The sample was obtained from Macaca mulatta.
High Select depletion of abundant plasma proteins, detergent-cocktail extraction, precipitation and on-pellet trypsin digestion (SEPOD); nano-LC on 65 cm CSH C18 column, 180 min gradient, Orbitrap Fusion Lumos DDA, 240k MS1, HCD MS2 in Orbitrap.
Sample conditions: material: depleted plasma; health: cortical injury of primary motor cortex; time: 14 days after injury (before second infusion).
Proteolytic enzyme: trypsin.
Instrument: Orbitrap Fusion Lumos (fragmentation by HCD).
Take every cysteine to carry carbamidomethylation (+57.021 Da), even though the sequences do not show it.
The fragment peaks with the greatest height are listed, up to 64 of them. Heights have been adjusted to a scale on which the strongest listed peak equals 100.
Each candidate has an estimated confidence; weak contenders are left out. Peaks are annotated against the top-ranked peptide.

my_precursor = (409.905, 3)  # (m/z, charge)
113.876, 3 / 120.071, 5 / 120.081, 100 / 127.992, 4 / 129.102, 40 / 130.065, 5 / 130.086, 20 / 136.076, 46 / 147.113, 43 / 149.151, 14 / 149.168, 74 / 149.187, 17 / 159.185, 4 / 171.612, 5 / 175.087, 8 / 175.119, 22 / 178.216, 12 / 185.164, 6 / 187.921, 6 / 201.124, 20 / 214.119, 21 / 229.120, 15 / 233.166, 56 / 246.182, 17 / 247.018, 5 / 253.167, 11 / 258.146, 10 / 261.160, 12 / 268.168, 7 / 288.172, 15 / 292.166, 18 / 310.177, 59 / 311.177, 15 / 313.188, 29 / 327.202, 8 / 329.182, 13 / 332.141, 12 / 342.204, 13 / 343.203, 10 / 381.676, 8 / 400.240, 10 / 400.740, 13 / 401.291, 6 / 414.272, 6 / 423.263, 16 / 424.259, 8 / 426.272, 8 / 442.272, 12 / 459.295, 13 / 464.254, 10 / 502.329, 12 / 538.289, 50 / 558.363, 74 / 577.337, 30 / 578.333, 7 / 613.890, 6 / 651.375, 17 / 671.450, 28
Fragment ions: 147.113 is y1 +K | 310.177 is y2 +Y | 423.263 is y3 +I | 538.289 is y4 +D | 651.375 is y5 +L | 292.166 is b2 +YK | 464.254 is b4 +AT | 577.337 is b5 +L | 129.102 is y1-H2O | 130.086 is y1-NH3 | 342.204 is int. LLD | 414.272 is int. KATL | 136.076 is Y immonium
Leading candidate: YKATLLDIYK (prob. 0.99)
Modifications: none | Calculated monoisotopic mass: 1226.6911 Da | Explained intensity: 32% | Cleavages seen: 7 of 9 | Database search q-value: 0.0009